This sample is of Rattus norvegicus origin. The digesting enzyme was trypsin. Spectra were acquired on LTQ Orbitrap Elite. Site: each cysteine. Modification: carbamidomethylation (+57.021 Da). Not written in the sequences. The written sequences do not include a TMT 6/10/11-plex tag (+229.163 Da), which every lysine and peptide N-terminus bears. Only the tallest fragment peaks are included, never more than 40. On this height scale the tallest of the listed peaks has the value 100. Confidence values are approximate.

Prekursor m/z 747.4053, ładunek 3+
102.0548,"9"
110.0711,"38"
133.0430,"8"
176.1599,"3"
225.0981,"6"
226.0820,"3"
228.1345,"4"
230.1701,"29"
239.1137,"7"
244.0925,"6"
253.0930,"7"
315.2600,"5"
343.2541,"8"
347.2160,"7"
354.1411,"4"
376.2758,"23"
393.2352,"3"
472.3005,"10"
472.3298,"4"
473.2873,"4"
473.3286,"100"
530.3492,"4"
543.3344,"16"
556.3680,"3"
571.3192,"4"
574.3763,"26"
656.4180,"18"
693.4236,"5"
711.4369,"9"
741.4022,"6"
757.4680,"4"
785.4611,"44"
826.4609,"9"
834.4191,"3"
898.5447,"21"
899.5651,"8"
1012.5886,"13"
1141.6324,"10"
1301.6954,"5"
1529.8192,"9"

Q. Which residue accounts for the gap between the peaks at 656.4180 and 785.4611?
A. The spacing comes out at 129.0431. That corresponds to glutamate (E), residue mass 129.0426.

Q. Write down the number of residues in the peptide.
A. Number of residues: 15.

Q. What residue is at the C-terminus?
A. K, lysine.

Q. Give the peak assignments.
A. Imm-E (102.05); Imm-H (110.07); Imm-C(cam) (133.04); int(DH-CO) (225.10); int(NE-H2O) (226.08); int(LN) (228.13); whole tag (230.17); int(HT) (239.11); int(NE) (244.09); int(DH) (253.09); a1 (315.26); b1 (343.25); y4-H2O^2 (347.22); int(DHT) (354.14); y1 (376.28); b2 (472.30); y2 (473.33); b3 (543.33); y3-H2O (556.37); y3 (574.38); b4 (656.42); y4-H2O (693.42); y4 (711.44); precursor-H2O^3 (741.40); a5 (757.47); b5 (785.46); y5 (826.46); b6 (898.54); b7 (1012.59); b8 (1141.63)

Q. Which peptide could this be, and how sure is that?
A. LEALELNECIDHTPK
Confidence: confident, 99%
Competing matches: -